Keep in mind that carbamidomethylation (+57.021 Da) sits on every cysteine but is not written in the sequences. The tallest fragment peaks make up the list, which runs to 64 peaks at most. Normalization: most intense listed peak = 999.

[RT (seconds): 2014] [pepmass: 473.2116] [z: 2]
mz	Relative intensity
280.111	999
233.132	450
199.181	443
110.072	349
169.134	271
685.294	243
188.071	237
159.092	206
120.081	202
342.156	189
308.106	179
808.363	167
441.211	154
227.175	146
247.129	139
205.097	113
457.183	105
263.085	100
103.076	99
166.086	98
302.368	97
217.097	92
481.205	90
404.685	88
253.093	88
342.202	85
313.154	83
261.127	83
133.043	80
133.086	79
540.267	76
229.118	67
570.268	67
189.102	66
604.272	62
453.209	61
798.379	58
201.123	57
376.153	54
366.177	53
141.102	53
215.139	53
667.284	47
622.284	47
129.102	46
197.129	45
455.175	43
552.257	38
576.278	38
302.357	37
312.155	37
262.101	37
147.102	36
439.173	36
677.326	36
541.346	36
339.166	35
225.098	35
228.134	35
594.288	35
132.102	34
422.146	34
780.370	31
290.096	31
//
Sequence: M[Oxidation]LDIDHW (99%)
Mods: oxidation on M1
Molecular formula: C42H60N10O13S
Mass error: +2.6 ppm
Explained intensity: 36%
From protein: NADH-quinone oxidoreductase subunit E (lpg2785, Q5ZRU2)
Location: 18-24
Organism: Legionella pneumophila
Neutral mass: 944.409 Da
Cleavage: one end was not made by the enzyme
Marked peaks:
| m/z | ion |
|---|---|
| 110.072 | immonium H |
| 159.092 | immonium W |
| 197.129 | b2-CH4SO |
| 205.097 | y1 |
| 233.132 | a2 |
| 261.127 | b2 |
| 312.155 | b3-CH4SO |
| 342.156 | y2 |
| 342.202 | int(LDI) |
| 366.177 | int(IDH) |
| 376.153 | b3 |
| 439.173 | y3-H2O |
| 441.211 | parent-CH4SO^2 |
| 457.183 | y3 |
| 481.205 | int(DIDH) |
| 540.267 | b5-CH4SO |
| 552.257 | y4-H2O |
| 570.268 | y4 |
| 667.284 | y5-H2O |
| 677.326 | b6-CH4SO |
| 685.294 | y5 |
| 780.370 | y6-H2O |
| 798.379 | y6 |

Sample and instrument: Biological source: Legionella pneumophila. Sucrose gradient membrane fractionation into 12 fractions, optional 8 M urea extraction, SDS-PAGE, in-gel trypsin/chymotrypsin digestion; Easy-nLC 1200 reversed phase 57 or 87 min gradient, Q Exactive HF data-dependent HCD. Proteins were digested with trypsin. The spectra were recorded with HCD fragmentation.